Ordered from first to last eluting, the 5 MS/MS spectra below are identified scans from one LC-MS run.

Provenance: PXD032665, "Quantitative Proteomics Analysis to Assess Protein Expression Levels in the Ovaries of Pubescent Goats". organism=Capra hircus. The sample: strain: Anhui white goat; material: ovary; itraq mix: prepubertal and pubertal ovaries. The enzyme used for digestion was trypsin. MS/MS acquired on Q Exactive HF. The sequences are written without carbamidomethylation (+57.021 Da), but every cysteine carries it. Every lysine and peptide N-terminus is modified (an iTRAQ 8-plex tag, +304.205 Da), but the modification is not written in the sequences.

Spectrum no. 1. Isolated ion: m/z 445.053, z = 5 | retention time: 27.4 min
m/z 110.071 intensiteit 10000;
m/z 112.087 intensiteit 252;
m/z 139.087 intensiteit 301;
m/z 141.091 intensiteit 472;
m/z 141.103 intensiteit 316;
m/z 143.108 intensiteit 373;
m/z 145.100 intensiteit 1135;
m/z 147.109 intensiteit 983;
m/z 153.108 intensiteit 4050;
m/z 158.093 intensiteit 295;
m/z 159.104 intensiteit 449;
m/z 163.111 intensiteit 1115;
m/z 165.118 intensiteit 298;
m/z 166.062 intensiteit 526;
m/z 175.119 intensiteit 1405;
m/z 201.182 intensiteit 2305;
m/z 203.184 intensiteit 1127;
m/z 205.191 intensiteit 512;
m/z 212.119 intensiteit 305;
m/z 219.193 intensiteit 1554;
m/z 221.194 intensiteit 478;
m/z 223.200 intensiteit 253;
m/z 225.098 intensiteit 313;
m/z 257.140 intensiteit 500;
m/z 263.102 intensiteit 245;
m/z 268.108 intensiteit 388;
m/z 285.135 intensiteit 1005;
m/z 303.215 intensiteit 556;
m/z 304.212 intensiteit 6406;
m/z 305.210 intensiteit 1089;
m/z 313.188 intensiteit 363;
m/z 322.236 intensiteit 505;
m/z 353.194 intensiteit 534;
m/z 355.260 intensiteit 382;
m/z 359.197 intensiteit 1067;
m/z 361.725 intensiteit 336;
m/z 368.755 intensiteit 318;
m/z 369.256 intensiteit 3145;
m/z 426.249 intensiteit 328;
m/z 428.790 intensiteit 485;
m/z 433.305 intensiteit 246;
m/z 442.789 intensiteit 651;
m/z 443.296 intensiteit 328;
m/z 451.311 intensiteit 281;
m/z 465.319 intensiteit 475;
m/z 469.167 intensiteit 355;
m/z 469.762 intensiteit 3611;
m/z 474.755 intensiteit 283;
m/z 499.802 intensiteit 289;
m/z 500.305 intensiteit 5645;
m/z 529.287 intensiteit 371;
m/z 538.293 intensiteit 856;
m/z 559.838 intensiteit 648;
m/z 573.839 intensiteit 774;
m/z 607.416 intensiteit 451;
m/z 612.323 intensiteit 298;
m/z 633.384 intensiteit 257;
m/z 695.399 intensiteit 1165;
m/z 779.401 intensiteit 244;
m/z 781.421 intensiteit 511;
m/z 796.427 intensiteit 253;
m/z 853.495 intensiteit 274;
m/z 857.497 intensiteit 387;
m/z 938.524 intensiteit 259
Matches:
1. KFDFHSEDKR, 99%
Peak labels: [(175.12, "y1 +R"), (607.42, "y2 +K"), (304.21, "y2 2+"), (361.73, "y3 2+ +D"), (426.25, "y4 2+ +E"), (938.52, "y5 +S"), (469.76, "y5 2+"), (538.29, "y6 2+ +H"), (359.20, "y6 3+"), (369.26, "b1 2+ +K"), (442.79, "b2 2+ +F"), (500.31, "b3 2+ +D"), (573.84, "b4 2+ +F"), (158.09, "y1-NH3"), (529.29, "y6-H2O 2+"), (225.10, "int HS"), (257.14, "int FH-CO"), (263.10, "int FD"), (285.14, "int FH"), (469.17, "int HSED"), (110.07, "imm(H)"), (112.09, "imm(R-NH3)"), (305.21, "intact tag")]

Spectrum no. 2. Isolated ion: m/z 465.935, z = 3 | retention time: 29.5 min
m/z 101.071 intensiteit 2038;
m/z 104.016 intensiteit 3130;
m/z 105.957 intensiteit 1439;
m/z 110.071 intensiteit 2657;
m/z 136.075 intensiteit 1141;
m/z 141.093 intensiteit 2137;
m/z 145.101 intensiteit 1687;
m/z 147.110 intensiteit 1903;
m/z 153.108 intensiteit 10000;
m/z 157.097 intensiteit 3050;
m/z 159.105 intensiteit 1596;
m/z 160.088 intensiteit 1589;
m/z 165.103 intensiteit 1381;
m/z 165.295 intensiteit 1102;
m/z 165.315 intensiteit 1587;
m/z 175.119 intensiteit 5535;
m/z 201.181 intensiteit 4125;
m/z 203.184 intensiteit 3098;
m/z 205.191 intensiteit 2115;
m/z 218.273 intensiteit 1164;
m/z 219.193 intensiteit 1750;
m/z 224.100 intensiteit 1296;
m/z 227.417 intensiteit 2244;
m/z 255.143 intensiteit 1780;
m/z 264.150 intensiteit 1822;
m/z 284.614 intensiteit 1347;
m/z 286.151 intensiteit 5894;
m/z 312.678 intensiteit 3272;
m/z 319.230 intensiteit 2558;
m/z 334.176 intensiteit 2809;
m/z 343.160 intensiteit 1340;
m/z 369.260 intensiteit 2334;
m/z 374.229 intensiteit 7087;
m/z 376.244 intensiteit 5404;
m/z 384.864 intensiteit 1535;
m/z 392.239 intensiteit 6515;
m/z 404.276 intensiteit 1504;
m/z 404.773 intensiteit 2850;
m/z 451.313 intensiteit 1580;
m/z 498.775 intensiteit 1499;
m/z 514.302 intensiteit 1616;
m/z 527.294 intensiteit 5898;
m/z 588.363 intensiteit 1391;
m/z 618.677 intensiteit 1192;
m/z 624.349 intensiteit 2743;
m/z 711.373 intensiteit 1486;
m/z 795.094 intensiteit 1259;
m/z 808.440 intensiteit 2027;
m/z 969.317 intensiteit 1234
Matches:
1. SPVPSPPASPR, 99%
Peak labels: [(175.12, "y1 +R"), (527.29, "y5"), (264.15, "y5 2+"), (624.35, "y6 +P"), (312.68, "y6 2+"), (711.37, "y7 +S"), (808.44, "y8 +P"), (392.24, "b1 +S"), (588.36, "b3 +PV"), (255.14, "y2-NH3")]

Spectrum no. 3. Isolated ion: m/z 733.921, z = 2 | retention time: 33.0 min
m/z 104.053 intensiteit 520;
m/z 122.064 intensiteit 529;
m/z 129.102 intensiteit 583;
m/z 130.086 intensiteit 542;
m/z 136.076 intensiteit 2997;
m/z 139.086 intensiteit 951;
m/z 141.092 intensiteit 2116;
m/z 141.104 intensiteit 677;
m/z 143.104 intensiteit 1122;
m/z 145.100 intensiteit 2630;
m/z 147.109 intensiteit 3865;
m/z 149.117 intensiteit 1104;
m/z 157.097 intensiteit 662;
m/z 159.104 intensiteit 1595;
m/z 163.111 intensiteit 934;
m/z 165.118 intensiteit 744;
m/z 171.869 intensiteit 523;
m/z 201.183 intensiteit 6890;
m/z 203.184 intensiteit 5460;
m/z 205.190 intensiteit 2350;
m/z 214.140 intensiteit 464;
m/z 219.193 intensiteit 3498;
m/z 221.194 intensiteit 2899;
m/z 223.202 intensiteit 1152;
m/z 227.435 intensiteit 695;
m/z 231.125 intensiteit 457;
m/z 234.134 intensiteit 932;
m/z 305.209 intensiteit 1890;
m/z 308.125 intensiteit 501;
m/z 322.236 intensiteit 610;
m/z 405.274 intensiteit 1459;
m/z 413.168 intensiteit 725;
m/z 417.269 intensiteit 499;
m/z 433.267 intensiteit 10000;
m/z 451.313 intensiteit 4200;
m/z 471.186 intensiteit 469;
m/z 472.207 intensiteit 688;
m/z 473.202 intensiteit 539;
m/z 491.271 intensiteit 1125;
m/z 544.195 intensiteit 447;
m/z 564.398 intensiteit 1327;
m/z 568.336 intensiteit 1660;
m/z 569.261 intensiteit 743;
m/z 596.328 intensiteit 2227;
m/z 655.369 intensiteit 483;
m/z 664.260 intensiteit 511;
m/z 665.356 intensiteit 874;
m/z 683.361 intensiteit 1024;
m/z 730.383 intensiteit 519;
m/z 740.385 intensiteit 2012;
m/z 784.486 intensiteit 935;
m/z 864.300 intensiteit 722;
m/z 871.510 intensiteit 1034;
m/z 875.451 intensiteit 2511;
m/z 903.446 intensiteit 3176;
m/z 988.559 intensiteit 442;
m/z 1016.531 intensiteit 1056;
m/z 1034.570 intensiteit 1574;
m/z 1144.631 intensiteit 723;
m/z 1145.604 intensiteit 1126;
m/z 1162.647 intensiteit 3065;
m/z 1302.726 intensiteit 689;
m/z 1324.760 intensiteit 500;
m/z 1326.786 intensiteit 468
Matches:
1. QYSGYLK, 99%
Peak labels: [(451.31, "y1 +K"), (564.40, "y2 +L"), (784.49, "y4 +GY"), (871.51, "y5 +S"), (1034.57, "y6 +Y"), (433.27, "b1 +Q"), (596.33, "b2 +Y"), (683.36, "b3 +S"), (740.39, "b4 +G"), (903.45, "b5 +Y"), (1016.53, "b6 +L"), (665.36, "b3-H2O"), (405.27, "a1"), (568.34, "a2"), (655.37, "a3"), (875.45, "a5"), (471.19, "int YSGY"), (136.08, "imm(Y)"), (305.21, "intact tag")]

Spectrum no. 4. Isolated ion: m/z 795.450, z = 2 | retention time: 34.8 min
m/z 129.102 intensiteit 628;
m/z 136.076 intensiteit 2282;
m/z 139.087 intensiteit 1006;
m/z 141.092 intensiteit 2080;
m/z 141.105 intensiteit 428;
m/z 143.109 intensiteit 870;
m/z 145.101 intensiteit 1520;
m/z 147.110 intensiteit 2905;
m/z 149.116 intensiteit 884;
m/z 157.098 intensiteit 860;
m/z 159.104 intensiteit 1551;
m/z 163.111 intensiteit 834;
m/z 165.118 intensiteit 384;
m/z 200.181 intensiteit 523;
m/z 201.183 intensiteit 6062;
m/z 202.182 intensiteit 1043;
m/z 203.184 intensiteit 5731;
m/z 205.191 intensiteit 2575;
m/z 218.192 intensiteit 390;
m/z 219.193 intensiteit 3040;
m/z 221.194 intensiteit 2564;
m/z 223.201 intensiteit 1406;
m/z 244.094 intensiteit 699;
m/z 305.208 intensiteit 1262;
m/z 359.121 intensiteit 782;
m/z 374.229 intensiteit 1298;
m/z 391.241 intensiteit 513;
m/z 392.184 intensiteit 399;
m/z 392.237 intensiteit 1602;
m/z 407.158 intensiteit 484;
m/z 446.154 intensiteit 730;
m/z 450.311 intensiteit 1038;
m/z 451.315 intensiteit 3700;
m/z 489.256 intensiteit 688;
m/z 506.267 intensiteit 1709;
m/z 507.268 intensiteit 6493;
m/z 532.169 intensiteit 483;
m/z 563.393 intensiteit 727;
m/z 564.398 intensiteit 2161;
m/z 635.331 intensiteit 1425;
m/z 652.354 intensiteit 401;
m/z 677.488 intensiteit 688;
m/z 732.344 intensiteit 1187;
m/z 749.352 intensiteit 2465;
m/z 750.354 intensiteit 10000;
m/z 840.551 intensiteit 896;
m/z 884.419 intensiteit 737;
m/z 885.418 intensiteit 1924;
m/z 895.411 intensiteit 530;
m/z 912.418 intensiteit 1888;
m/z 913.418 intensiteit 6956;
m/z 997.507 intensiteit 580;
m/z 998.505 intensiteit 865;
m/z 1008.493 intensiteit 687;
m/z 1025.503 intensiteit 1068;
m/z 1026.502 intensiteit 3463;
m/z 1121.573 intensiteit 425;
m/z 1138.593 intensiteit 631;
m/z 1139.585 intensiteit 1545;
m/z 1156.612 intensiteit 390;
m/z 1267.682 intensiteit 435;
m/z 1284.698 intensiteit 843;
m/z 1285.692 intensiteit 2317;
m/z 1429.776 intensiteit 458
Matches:
1. SDQDYILK, 99%
Peak labels: [(451.32, "y1 +K"), (564.40, "y2 +L"), (677.49, "y3 +I"), (840.55, "y4 +Y"), (392.24, "b1 +S"), (507.27, "b2 +D"), (635.33, "b3 +Q"), (750.35, "b4 +D"), (913.42, "b5 +Y"), (1026.50, "b6 +I"), (1139.59, "b7 +L"), (489.26, "b2-H2O"), (732.34, "b4-H2O"), (895.41, "b5-H2O"), (1008.49, "b6-H2O"), (1121.57, "b7-H2O"), (885.42, "a5"), (998.51, "a6"), (244.09, "int DQ"), (359.12, "int DQD"), (407.16, "int QDY"), (136.08, "imm(Y)")]

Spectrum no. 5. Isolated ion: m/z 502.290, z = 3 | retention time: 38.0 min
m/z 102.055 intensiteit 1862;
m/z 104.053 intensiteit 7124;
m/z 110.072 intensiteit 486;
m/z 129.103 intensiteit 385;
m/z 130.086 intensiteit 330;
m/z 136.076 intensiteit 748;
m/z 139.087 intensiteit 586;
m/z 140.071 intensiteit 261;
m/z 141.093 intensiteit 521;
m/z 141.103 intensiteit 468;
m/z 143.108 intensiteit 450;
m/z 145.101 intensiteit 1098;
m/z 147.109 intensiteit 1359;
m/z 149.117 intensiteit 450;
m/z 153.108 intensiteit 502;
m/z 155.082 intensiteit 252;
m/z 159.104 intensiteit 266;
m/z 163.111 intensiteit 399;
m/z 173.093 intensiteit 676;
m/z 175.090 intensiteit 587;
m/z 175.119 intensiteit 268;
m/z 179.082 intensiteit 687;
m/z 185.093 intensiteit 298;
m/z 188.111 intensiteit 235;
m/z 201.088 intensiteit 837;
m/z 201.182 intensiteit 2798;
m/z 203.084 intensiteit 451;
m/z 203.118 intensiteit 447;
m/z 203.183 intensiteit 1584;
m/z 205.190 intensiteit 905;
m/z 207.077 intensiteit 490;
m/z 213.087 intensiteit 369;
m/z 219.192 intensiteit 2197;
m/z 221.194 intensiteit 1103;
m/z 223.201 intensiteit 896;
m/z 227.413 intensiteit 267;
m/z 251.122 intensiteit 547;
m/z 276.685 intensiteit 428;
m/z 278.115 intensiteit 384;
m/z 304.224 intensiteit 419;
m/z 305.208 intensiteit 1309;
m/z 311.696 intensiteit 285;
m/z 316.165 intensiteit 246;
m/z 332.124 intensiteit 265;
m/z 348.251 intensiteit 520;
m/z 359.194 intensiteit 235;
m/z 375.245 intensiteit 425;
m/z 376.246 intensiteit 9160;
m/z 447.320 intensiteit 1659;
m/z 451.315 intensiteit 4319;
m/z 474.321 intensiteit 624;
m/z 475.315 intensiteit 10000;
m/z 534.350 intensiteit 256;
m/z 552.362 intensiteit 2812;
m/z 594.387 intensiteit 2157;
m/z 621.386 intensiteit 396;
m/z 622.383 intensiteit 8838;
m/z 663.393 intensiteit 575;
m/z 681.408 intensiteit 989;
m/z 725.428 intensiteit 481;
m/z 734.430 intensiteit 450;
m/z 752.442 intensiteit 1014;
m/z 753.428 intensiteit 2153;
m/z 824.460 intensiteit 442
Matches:
1. AVFMAETK, 99%
Peak labels: [(451.32, "y1 +K"), (552.36, "y2 +T"), (276.69, "y2 2+"), (681.41, "y3 +E"), (752.44, "y4 +A"), (376.25, "b1 +A"), (475.32, "b2 +V"), (622.38, "b3 +F"), (753.43, "b4 +M"), (824.46, "b5 +A"), (534.35, "y2-H2O"), (663.39, "y3-H2O"), (734.43, "y4-H2O"), (348.25, "a1"), (447.32, "a2"), (594.39, "a3"), (725.43, "a4"), (175.09, "int MA-CO"), (201.09, "int AE"), (203.08, "int MA"), (332.12, "int MAE"), (102.06, "imm(E)"), (104.05, "imm(M)")]